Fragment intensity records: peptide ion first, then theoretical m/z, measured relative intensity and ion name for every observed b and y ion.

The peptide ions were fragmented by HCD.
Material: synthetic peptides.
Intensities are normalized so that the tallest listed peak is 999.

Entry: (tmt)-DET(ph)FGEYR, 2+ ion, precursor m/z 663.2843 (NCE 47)
175.119   849 [y(1)]
338.182   999 [y(2)]
345.197   579 [b(1)]
467.225   30 [y(3)]
474.240   280 [b(2)]
524.246   100 [y(4)]
671.315   130 [y(5)]

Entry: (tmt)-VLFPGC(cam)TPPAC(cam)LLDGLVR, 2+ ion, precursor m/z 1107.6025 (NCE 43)
175.119   220 [y(1)]
274.187   30 [y(2)]
329.239   999 [b(1)]
387.271   10 [y(3)]
442.323   759 [b(2)]
444.293   979 [y(4)]
559.320   40 [y(5)]
589.391   270 [b(3)]
605.834   20 [y(11)++]
672.404   20 [y(6)]
743.465   20 [b(5)]
785.488   20 [y(7)]
903.496   30 [b(6)]
945.519   20 [y(8)]
1004.544   30 [b(7)]
1016.556   20 [y(9)]
1113.609   30 [y(10)]
1210.661   100 [y(11)]
1625.814   30 [y(15)]

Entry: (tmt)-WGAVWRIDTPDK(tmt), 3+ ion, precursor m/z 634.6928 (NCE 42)
294.681   90 [y(3)++]
376.276   999 [y(1)]
416.250   150 [b(1)]
473.271   140 [b(2)]
491.303   190 [y(2)]
493.282   170 [b(6)++]
537.311   20 [y(7)++]
544.308   450 [b(3)]
549.824   10 [b(7)++]
588.355   549 [y(3)]
607.338   619 [b(8)++]
643.377   609 [b(4)]
657.861   50 [b(9)++]
689.403   360 [y(4)]
715.404   20 [y(10)++]
743.914   90 [y(11)++]
763.901   110 [b(11)++]
804.430   130 [y(5)]
829.456   90 [b(5)]
917.514   90 [y(6)]
985.557   40 [b(6)]
1213.668   30 [b(8)]

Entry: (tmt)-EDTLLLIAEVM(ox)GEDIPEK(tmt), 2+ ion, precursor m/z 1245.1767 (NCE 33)
359.213   60 [b(1)]
376.276   210 [y(1)]
474.240   190 [b(2)]
505.318   20 [y(2)]
575.287   100 [b(3)]
602.371   999 [y(3)]
688.371   250 [b(4)]
715.455   340 [y(4)]
801.456   450 [b(5)]
830.482   90 [y(5)]
914.540   539 [b(6)]
959.525   20 [y(6)]
1016.546   120 [y(7)]
1027.624   370 [b(7)]
1098.661   170 [b(8)]
1163.582   60 [y(8)]
1227.703   140 [b(9)]
1262.650   40 [y(9)]
1326.772   90 [b(10)]
1391.693   30 [y(10)]
1462.730   90 [y(11)]
1473.807   20 [b(11)]
1575.814   30 [y(12)]
1659.871   10 [b(13)]
1688.898   20 [y(13)]
1774.898   20 [b(14)]

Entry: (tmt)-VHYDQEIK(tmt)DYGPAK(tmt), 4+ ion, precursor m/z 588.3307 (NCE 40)
233.652   230 [b(2)++]
272.686   210 [y(3)++]
315.184   60 [b(3)++]
329.239   559 [b(1)]
372.698   739 [b(4)++]
376.276   450 [y(1)]
436.727   270 [b(5)++]
447.313   470 [y(2)]
466.298   999 [b(2)]
491.282   30 [b(8)+++]
501.248   160 [b(6)++]
529.624   70 [b(9)+++]
544.366   410 [y(3)]
601.387   539 [y(4)]
618.871   280 [y(7)++]
629.361   110 [b(3)]
635.337   20 [b(12)+++]
675.413   200 [y(8)++]
736.419   20 [b(8)++]
739.935   90 [y(9)++]
744.388   380 [b(4)]
764.450   240 [y(5)]
793.933   190 [b(9)++]
861.477   90 [y(11)++]
872.446   70 [b(5)]
875.464   30 [b(10)++]
879.477   130 [y(6)]
903.975   30 [b(11)++]
1001.489   90 [b(6)]
1114.573   20 [b(7)]

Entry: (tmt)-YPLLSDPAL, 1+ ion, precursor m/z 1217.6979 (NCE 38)
203.139   20 [y(2)]
300.192   140 [y(3)]
393.234   999 [b(1)]
415.219   20 [y(4)]
490.286   230 [b(2)]
603.370   370 [b(3)]
716.454   130 [b(4)]
803.486   50 [b(5)]
825.472   10 [y(8)]
918.513   170 [b(6)]

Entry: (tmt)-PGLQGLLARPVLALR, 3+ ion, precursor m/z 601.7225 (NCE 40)
175.119   999 [y(1)]
288.203   60 [y(2)]
334.726   50 [y(6)++]
359.240   70 [y(3)]
384.244   190 [b(2)]
412.777   20 [y(7)++]
448.295   30 [y(8)++]
472.324   120 [y(4)]
497.328   260 [b(3)]
504.837   20 [y(9)++]
561.380   10 [y(10)++]
568.361   160 [b(9)++]
571.393   70 [y(5)]
589.890   60 [y(11)++]
616.887   20 [b(10)++]
625.387   170 [b(4)]
653.919   80 [y(12)++]
666.422   210 [b(11)++]
668.445   849 [y(6)]
682.409   659 [b(5)]
710.462   60 [y(13)++]
722.964   330 [b(12)++]
738.972   130 [y(14)++]
758.482   400 [b(13)++]
795.493   430 [b(6)]
815.024   260 [b(14)++]
895.584   20 [y(8)]
908.577   130 [b(7)]
979.614   90 [b(8)]
1178.773   20 [y(11)]
1306.832   20 [y(12)]
1331.836   20 [b(11)]
1444.920   70 [b(12)]
1476.937   10 [y(14)]

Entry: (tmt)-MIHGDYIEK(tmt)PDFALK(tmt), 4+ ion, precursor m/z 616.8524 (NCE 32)
245.184   10 [y(2)++]
306.180   260 [b(3)++]
334.691   130 [b(4)++]
361.211   70 [b(1)]
376.276   290 [y(1)]
392.205   999 [b(5)++]
473.736   769 [b(6)++]
474.295   270 [b(2)]
489.360   280 [y(2)]
515.955   789 [b(9)+++]
530.278   160 [b(7)++]
560.397   170 [y(3)]
586.648   220 [b(11)+++]
594.800   190 [b(8)++]
611.354   130 [b(3)]
635.671   60 [b(12)+++]
638.905   340 [y(7)++]
659.350   80 [b(13)+++]
664.372   40 [y(13)+++]
668.375   20 [b(4)]
703.426   849 [y(8)++]
707.465   310 [y(4)]
759.968   440 [y(9)++]
773.429   310 [b(9)++]
783.402   120 [b(5)]
822.492   70 [y(5)]
841.500   320 [y(10)++]
879.468   70 [b(11)++]
899.014   150 [y(11)++]
919.545   509 [y(6)]
927.524   320 [y(12)++]
946.465   70 [b(6)]
988.521   40 [b(13)++]
1059.549   20 [b(7)]
1188.592   20 [b(8)]

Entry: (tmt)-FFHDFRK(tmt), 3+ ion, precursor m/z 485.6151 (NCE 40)
266.692   40 [y(2)++]
331.187   40 [b(3)++]
340.226   999 [y(3)++]
376.276   480 [y(1)]
377.239   420 [b(1)]
388.700   130 [b(4)++]
397.740   10 [y(4)++]
466.269   30 [y(5)++]
524.307   509 [b(2)]
539.803   40 [y(6)++]
661.366   90 [b(3)]
679.445   30 [y(3)]
776.393   370 [b(4)]
794.472   20 [y(4)]
923.461   30 [b(5)]
931.531   10 [y(5)]

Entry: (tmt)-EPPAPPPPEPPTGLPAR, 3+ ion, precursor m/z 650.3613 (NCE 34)
175.119   40 [y(1)]
343.209   20 [y(3)]
356.211   60 [y(7)++]
359.213   220 [b(1)]
404.737   230 [y(8)++]
456.266   90 [b(2)]
513.314   20 [y(5)]
517.785   10 [y(10)++]
553.318   10 [b(3)]
566.311   310 [y(11)++]
614.362   20 [y(6)]
614.838   150 [y(12)++]
624.355   999 [b(4)]
663.364   150 [y(13)++]
711.415   70 [y(7)]
721.408   40 [b(5)]
808.468   270 [y(8)]
937.510   10 [y(9)]
1034.563   190 [y(10)]
1131.616   190 [y(11)]
1141.609   20 [b(9)]
1228.668   60 [y(12)]

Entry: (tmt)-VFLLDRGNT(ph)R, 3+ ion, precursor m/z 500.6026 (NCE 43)
175.119   300 [y(1)]
329.239   679 [b(1)]
476.307   999 [b(2)]
487.305   60 [b(6)++]
515.816   20 [b(7)++]
572.837   80 [b(8)++]
589.391   500 [b(3)]
702.475   50 [b(4)]
817.502   100 [b(5)]

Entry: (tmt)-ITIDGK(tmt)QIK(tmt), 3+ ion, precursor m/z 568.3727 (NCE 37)
343.254   170 [b(1)]
376.276   160 [y(1)]
444.302   130 [b(2)]
487.842   20 [y(4)++]
489.360   40 [y(2)]
516.352   999 [y(5)++]
543.850   30 [b(6)++]
557.386   70 [b(3)]
573.866   270 [y(6)++]
607.879   60 [b(7)++]
617.418   50 [y(3)]
630.408   50 [y(7)++]
664.421   40 [b(8)++]
672.413   430 [b(4)]
680.932   240 [y(8)++]
1031.698   10 [y(5)]
1146.725   20 [y(6)]

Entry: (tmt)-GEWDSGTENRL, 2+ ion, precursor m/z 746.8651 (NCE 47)
132.102   30 [y(1)]
287.192   539 [b(1)]
288.203   160 [y(2)]
402.246   480 [y(3)]
416.234   999 [b(2)]
531.289   40 [y(4)]
602.314   220 [b(3)]
632.336   20 [y(5)]
681.318   20 [b(10)++]
689.358   50 [y(6)]
717.341   759 [b(4)]
776.390   420 [y(7)]
804.373   150 [b(5)]
861.394   190 [b(6)]
891.417   30 [y(8)]
962.442   60 [b(7)]
1077.496   30 [y(9)]
1091.484   30 [b(8)]

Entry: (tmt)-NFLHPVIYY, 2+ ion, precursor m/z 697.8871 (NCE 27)
345.145   50 [y(2)]
371.216   220 [b(4)++]
419.742   100 [b(5)++]
458.229   20 [y(3)]
469.276   779 [b(6)++]
491.282   30 [b(2)]
525.819   999 [b(7)++]
604.366   140 [b(3)]
607.350   340 [b(8)++]
654.350   150 [y(5)]
741.424   509 [b(4)]
791.409   20 [y(6)]
937.546   70 [b(6)]
1050.630   30 [b(7)]